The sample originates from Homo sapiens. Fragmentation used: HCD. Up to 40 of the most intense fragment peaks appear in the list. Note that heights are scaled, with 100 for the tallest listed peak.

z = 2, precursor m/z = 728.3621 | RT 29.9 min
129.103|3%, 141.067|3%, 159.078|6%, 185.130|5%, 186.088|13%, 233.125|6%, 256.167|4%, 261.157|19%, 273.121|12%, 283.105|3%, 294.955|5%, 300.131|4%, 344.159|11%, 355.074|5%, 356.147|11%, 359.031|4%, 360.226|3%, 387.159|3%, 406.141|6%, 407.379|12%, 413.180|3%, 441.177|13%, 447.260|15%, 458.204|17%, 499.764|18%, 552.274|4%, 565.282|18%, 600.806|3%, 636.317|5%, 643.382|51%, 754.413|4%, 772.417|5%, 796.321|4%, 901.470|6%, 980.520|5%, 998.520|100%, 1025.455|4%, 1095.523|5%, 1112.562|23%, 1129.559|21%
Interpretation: ASGQNPEEPVSVNK (99%)
Modified residues: none
Monoisotopic mass: 1454.7001 Da
Error: +6.5 ppm
Protein match: Serine/threonine-protein kinase PDIK1L (PDIK1L, Q8N165)
Taxon: Homo sapiens
Neutral mass: 1454.710 Da
Residues the ladder does not order: A1-S2, G3-Q4, P9-V10, N13-K14
Marked peaks:
129.103|3% [y1-H2O], 141.067|3% [b2-H2O], 159.078|6% [b2], 185.130|5% [n/a], 186.088|13% [int(GQ)], 233.125|6% [n/a], 256.167|4% [n/a], 261.157|19% [y2], 273.121|12% [int(SGQ)], 283.105|3% [n/a], 294.955|5% [n/a], 300.131|4% [int(GQN)], 344.159|11% [b4], 355.074|5% [n/a], 356.147|11% [int(PEE)], 359.031|4% [n/a], 360.226|3% [y3], 387.159|3% [n/a], 406.141|6% [n/a], 407.379|12% [n/a], 413.180|3% [n/a], 441.177|13% [b5-NH3], 447.260|15% [y4], 458.204|17% [b5], 499.764|18% [y9^2+], 552.274|4% [n/a], 565.282|18% [n/a], 600.806|3% [n/a], 636.317|5% [n/a], 643.382|51% [y6], 754.413|4% [y7-H2O], 772.417|5% [y7], 796.321|4% [b8-NH3], 901.470|6% [y8], 980.520|5% [y9-H2O], 998.520|100% [y9], 1025.455|4% [n/a], 1095.523|5% [n/a], 1112.562|23% [y10], 1129.559|21% [n/a]